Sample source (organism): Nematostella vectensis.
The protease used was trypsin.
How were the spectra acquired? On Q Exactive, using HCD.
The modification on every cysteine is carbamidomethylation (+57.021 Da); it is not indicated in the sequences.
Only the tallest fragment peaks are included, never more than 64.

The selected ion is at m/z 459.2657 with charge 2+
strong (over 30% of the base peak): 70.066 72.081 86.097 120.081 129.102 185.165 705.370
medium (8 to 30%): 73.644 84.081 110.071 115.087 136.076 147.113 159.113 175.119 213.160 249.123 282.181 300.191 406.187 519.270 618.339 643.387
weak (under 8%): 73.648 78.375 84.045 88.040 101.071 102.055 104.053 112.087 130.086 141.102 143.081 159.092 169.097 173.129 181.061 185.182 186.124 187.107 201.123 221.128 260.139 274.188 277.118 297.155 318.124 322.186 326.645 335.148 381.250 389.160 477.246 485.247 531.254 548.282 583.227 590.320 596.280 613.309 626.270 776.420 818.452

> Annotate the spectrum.
72.081 (immonium V); 86.097 (immonium L/I); 112.087 (immonium R-17); 159.113 (int(SV-28)); 169.097 (int(SV-18)); 173.129 (int(LS-28)); 175.119 (y1); 185.165 (a2); 187.107 (int(SV)); 201.123 (int(LS)); 213.160 (b2); 260.139 (y4(2+)); 282.181 (b3-18); 300.191 (b3); 318.124 (y2-17); 335.148 (y2); 381.250 (b4-18); 389.160 (y3-17); 406.187 (y3); 519.270 (y4); 618.339 (y5); 705.370 (y6); 818.452 (y7)

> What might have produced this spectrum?
VLSVLACR
Conf.: very strong, 99%

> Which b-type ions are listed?
b2 and b3.

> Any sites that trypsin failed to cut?
No.

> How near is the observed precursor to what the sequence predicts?
The error is +0.5 ppm, given a calculated m/z of 459.2655.

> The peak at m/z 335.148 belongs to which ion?
The signal at m/z 335.148 corresponds to y2, namely the last 2 residues (CR), charge 1+.